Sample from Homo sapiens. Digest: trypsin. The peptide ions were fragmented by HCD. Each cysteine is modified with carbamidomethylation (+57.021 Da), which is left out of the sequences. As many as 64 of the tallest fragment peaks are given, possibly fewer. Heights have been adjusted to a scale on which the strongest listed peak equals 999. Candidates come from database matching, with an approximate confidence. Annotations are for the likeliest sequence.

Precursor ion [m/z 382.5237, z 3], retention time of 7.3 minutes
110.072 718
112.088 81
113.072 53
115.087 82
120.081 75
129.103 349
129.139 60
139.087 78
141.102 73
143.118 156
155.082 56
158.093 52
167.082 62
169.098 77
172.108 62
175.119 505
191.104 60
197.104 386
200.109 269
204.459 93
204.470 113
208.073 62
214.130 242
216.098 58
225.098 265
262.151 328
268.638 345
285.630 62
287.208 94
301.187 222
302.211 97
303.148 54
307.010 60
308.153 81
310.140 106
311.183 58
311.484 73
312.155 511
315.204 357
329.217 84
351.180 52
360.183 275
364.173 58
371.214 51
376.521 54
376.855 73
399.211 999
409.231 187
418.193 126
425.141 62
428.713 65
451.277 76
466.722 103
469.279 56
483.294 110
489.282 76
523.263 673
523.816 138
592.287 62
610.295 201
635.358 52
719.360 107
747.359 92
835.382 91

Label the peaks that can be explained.
- immonium H, 110.072
- immonium R-NH3, 112.088
- y1-NH3, 158.093
- y1, 175.119
- y3-H2O(2+), 191.104
- b2-NH3, 197.104
- y3(2+), 200.109
- b2, 214.130
- SH internal, 225.098
- y2, 262.151
- y4(2+), 268.638
- y5-H2O(2+), 303.148
- PPD internal, 310.140
- b3, 311.183
- y8(3+), 311.484
- y5(2+), 312.155
- precursor-H2O(3+), 376.521
- precursor-H2O(3+) M+1, 376.855
- y3, 399.211
- y7(2+), 418.193
- y8(2+), 466.722
- b5, 523.263
- b6-H2O, 592.287
- b6, 610.295
- a7, 719.360
- b7, 747.359
- y7, 835.382

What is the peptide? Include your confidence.
GRPPDSHHSR
Probability: 99%
Other possibilities: none